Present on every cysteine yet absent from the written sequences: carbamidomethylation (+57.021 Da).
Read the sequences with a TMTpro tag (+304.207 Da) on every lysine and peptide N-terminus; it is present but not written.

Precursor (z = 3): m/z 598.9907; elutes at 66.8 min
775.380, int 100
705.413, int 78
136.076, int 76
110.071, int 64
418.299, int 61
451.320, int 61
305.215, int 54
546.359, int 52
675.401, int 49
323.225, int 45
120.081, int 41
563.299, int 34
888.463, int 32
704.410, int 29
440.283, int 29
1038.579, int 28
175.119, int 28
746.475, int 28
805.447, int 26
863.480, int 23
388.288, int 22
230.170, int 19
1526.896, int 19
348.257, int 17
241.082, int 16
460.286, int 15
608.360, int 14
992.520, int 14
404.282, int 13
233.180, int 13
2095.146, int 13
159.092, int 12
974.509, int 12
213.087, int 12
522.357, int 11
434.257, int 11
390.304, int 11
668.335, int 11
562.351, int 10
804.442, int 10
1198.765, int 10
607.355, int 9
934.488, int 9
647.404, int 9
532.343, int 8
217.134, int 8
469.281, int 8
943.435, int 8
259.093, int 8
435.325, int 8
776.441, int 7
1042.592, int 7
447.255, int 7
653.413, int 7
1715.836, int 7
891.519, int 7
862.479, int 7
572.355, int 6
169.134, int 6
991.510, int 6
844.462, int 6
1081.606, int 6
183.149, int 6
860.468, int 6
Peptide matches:
1. LQEEEGTPFTAIR	firm
Mods: only the fixed ones | Formula: C73[13C]7H128N18[15N]2O26 | Calculated monoisotopic mass: 1793.9484 Da | Share of listed intensity explained: 28% | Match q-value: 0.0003 | Source protein: Cyclin-dependent kinase 14 (Cdk14, A0A8I6A7V5) | Location: 176-188 | Order taken from the database: G6-T7, T10-I12
Annotated peaks:
- F immonium, 120.081
- y1, 175.119
- intact tag, 305.215
- a1, 390.304
- b1, 418.299
- y4, 460.286
- b2, 546.359
- y5, 607.355
- a3, 647.404
- b3, 675.401
- y6, 704.410
- b4, 804.442
- y8-H2O, 844.462
- y8, 862.479
- y9, 991.510

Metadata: The specimen is from Rattus norvegicus. Experimental condition: material: hippocampus; time: aged (70 weeks old at start); tmt mix: ethanol gavage and water gavage rats; fraction: 18. Proteolysis: trypsin. The measurements were made on Q Exactive HF.